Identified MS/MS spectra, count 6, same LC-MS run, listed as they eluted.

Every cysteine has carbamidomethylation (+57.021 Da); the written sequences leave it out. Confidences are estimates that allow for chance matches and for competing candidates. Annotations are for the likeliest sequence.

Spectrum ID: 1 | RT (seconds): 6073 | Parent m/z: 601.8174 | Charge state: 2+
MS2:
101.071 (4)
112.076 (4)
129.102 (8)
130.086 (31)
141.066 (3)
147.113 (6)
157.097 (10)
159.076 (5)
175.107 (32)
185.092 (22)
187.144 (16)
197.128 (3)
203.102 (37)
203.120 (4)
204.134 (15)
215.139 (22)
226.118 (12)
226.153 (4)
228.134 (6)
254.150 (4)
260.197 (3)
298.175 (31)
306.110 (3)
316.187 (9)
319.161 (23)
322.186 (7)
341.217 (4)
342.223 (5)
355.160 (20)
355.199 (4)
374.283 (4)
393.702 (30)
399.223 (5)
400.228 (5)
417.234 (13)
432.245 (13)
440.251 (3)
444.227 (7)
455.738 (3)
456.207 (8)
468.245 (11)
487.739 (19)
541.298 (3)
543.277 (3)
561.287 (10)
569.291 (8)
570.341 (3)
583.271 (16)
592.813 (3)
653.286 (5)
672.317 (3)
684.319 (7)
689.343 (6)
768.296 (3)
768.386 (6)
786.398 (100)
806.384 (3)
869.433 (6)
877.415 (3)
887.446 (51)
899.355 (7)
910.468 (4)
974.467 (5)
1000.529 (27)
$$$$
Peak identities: {"147.113": "y1", "204.134": "y2", "319.161": "y3", "432.245": "y4", "561.287": "y5", "689.343": "y6", "786.398": "y7", "393.702": "y7 2+", "887.446": "y8", "444.227": "y8 2+", "1000.529": "y9", "203.102": "b2", "316.187": "b3", "417.234": "b4", "129.102": "y1-H2O", "130.086": "y1-NH3", "543.277": "y5-H2O", "672.317": "y6-NH3", "768.386": "y7-H2O", "869.433": "y8-H2O", "185.092": "b2-H2O", "298.175": "b3-H2O", "399.223": "b4-H2O", "175.107": "a2", "592.813": "precursor-H2O 2+", "187.144": "int TI-CO", "197.128": "int TI-H2O", "215.139": "int TI", "226.118": "int PQ", "355.160": "int PQE", "440.251": "int ITPQ", "456.207": "int TPQE", "468.245": "int PQEI", "583.271": "int PQEIN[Deamidated]", "101.071": "Imm-Q"}
First choice: TTITPQEIN[Deamidated]GK 99%
Cleavages seen: 9 of 10
Precursor neutral mass: 1201.620 Da

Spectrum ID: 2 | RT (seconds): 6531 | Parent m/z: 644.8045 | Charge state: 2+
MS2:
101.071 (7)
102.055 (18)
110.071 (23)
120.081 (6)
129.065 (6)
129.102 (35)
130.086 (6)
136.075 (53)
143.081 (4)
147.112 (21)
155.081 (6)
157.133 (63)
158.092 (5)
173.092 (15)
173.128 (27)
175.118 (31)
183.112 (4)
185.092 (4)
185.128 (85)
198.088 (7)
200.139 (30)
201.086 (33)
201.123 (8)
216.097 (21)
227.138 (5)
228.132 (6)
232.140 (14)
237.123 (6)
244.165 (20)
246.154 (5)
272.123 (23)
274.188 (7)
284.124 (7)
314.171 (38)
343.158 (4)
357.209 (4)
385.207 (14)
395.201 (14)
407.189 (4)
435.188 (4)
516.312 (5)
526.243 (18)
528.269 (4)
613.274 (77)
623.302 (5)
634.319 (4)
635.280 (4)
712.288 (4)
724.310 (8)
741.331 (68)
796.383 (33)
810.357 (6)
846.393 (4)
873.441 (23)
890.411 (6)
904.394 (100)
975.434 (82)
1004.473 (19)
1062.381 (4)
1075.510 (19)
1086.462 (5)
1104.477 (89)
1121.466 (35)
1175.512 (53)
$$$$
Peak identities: {"175.118": "y1", "232.140": "y2", "395.201": "y3", "526.243": "y4", "613.274": "y5", "741.331": "y6", "904.394": "y7", "975.434": "y8", "1104.477": "y9", "1175.512": "y10", "185.128": "b2", "314.171": "b3", "385.207": "b4", "158.092": "y1-NH3", "724.310": "y6-NH3", "1086.462": "y9-H2O", "157.133": "a2", "173.092": "int AE-CO", "198.088": "int QS-H2O", "201.086": "int AE", "216.097": "int QS", "272.123": "int AEA", "435.188": "int AEAY", "101.071": "Imm-Q", "102.055": "Imm-E", "136.075": "Imm-Y"}
First choice: IAEAYQSMYGR 99%
Cleavages seen: 10 of 10
Precursor neutral mass: 1287.594 Da

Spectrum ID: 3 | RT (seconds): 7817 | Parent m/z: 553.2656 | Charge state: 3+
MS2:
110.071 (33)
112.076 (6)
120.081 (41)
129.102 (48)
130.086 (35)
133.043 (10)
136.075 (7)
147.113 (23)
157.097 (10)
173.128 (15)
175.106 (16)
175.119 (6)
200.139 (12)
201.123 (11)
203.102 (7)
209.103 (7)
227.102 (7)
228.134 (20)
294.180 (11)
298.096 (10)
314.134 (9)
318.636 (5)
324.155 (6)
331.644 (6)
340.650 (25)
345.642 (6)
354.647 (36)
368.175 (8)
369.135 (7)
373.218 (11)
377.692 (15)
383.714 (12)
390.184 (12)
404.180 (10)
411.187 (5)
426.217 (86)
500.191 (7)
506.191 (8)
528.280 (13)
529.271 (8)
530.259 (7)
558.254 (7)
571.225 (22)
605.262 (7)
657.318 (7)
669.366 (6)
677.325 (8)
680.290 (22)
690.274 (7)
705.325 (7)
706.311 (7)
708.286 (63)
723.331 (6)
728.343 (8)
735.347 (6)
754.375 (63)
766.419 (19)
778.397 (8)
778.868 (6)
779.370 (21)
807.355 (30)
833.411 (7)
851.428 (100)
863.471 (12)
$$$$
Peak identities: {"147.113": "y1", "294.180": "y2", "528.280": "y4", "657.318": "y5", "754.375": "y6", "377.692": "y6 2+", "851.428": "y7", "426.217": "y7 2+", "728.343": "y12 2+", "778.868": "y13 2+", "203.102": "b2", "500.191": "b4", "571.225": "b5", "708.286": "b6", "354.647": "b6 2+", "807.355": "b7", "404.180": "b7 2+", "129.102": "y1-H2O", "130.086": "y1-NH3", "833.411": "y7-H2O", "690.274": "b6-H2O", "345.642": "b6-H2O 2+", "175.106": "a2", "680.290": "a6", "209.103": "int HA", "227.102": "int PE", "298.096": "int CH", "314.134": "int PES", "324.155": "int PPE", "369.135": "int CHA", "411.187": "int PPES", "506.191": "int CHAH", "558.254": "int PPESF", "705.325": "int PPESFF", "110.071": "Imm-H", "120.081": "Imm-F", "133.043": "Imm-C(cam)"}
First choice: TTCHAHVPPESFFK 99%
Cleavages seen: 11 of 13
Precursor neutral mass: 1656.775 Da

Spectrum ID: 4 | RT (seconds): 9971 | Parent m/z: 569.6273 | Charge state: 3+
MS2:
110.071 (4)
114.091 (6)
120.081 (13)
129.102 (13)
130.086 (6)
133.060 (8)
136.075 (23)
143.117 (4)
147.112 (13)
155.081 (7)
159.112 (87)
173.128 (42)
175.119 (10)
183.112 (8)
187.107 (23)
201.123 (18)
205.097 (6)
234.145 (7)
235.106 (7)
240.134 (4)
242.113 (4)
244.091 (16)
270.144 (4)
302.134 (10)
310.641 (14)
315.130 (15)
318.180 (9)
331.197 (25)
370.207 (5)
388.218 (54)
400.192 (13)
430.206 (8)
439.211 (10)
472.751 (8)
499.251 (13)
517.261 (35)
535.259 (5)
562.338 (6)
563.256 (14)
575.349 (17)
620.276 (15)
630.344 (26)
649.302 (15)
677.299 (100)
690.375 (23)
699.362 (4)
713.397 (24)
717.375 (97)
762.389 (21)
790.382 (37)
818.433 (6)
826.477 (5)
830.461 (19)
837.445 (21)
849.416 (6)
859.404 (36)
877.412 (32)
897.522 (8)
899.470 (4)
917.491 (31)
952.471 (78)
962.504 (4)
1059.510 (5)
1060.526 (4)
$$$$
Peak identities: {"147.112": "y1", "234.145": "y2", "331.197": "y3", "388.218": "y4", "517.261": "y5", "630.344": "y6", "717.375": "y7", "830.461": "y8", "917.491": "y9", "400.192": "b4", "563.256": "b5", "620.276": "b6", "310.641": "b6 2+", "677.299": "b7", "790.382": "b8", "877.412": "b9", "439.211": "b9 2+", "129.102": "y1-H2O", "130.086": "y1-NH3", "370.207": "y4-H2O", "499.251": "y5-H2O", "699.362": "y7-H2O", "859.404": "b9-H2O", "430.206": "b9-H2O 2+", "1059.510": "b11-H2O", "535.259": "a5", "649.302": "a7", "762.389": "a8", "849.416": "a9", "155.081": "int GP", "173.128": "int LS-CO", "183.112": "int LS-H2O", "201.123": "int LS", "242.113": "int GPS", "244.091": "int DAG", "136.075": "Imm-Y"}
First choice: RDAGYGGLSLSIEGPSK 99%
Cleavages seen: 13 of 16
Precursor neutral mass: 1705.860 Da

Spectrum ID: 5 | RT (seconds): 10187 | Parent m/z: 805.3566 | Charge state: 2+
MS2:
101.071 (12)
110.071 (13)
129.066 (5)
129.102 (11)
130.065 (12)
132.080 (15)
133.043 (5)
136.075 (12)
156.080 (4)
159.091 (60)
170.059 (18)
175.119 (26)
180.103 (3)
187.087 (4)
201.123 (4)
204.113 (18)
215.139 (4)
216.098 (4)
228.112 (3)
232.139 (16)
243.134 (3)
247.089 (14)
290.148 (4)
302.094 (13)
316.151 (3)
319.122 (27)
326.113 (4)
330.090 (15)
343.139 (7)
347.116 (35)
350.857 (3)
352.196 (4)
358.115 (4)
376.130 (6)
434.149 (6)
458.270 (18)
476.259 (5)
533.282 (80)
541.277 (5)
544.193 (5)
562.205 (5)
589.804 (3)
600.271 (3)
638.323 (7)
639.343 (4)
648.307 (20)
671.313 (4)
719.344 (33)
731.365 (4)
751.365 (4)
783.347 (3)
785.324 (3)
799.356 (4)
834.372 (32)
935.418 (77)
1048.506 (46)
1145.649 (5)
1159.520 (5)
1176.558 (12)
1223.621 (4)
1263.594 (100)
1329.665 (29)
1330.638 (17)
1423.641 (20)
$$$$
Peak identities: {"175.119": "y1", "232.139": "y2", "476.259": "y4", "533.282": "y5", "648.307": "y6", "719.344": "y7", "834.372": "y8", "935.418": "y9", "1048.506": "y10", "1176.558": "y11", "1263.594": "y12", "347.116": "b2", "434.149": "b3", "562.205": "b4", "544.193": "b4-H2O", "319.122": "a2", "215.139": "int LT", "216.098": "int SQ", "358.115": "int CSQ-H2O", "376.130": "int CSQ", "101.071": "Imm-Q", "133.043": "Imm-C(cam)", "159.091": "Imm-W"}
First choice: WCSQLTDADGPFGR 99%
Cleavages seen: 11 of 13
Precursor neutral mass: 1608.699 Da

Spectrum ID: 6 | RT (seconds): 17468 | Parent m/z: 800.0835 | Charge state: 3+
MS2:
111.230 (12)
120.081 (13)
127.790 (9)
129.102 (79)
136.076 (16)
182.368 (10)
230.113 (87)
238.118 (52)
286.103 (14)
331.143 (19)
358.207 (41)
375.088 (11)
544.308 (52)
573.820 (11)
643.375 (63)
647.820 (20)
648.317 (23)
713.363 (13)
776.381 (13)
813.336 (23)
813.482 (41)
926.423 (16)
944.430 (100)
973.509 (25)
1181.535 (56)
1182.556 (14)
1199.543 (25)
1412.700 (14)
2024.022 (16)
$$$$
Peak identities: {"230.113": "y2", "358.207": "y3", "544.308": "y5", "643.375": "y6", "813.482": "y8", "973.509": "y9", "944.430": "b8", "1199.543": "b11", "813.336": "b7-H2O", "926.423": "b8-H2O", "1181.535": "b11-H2O", "331.143": "int LCG", "120.081": "Imm-F"}
First choice: EPVFNDELPASILCGIVSVKPN 90%
Cleavages seen: 8 of 21
Precursor neutral mass: 2397.229 Da

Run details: The sample originates from Homo sapiens. Tryptic peptide digest (20 ug), online 2D-RP/RPLC with first-dimension fractions concatenated or not, 10 fractions alternating between two trap/analytical columns, 360 min gradients, Q Exactive LC-MS/MS. Recorded for this sample: fraction: 06. Ions fragmented via HCD.